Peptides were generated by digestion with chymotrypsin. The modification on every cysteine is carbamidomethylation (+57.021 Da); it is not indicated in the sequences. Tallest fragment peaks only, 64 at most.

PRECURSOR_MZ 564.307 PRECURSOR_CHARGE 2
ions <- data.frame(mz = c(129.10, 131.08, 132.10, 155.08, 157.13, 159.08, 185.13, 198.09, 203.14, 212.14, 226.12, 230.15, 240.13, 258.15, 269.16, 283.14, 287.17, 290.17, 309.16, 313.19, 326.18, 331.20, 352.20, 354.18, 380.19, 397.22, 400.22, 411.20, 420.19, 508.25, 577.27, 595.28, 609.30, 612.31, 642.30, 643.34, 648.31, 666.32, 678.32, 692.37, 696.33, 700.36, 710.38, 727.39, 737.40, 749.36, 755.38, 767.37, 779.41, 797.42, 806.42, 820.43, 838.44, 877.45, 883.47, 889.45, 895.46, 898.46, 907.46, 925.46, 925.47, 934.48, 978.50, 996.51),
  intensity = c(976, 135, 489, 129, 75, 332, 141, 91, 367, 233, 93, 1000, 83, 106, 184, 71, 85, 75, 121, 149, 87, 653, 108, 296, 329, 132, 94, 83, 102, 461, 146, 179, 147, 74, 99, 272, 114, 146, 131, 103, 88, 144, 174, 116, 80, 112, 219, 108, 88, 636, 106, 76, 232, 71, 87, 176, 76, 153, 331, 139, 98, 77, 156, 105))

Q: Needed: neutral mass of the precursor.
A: Subtract 1.00728 from the m/z and multiply the result by 2: 1126.599 Da.

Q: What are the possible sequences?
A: TKTPGPGAQSAL
Probability correct: 0.99

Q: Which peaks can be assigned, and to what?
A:
mz,ion
131.08,int. SA-CO
132.10,y1
155.08,int. PG
159.08,int. SA
185.13,y2-H2O
203.14,y2
212.14,b2-H2O
226.12,int. PGA
230.15,b2
283.14,int. GPGA
290.17,y3
309.16,int. PGPG
313.19,b3-H2O
331.20,b3
354.18,int. PGAQ
380.19,int. PGPGA
400.22,y4-H2O
508.25,int. PGPGAQ
643.34,y7
692.37,b8-H2O
700.36,y8
710.38,b8
779.41,y9-H2O
797.42,y9
820.43,b9-H2O
838.44,b9
898.46,y10
907.46,b10-H2O
925.47,b10
978.50,b11-H2O
996.51,b11

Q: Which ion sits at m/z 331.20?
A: The identity of the m/z 331.20 peak is b3: the first 3 residues (TKT), charge 1+.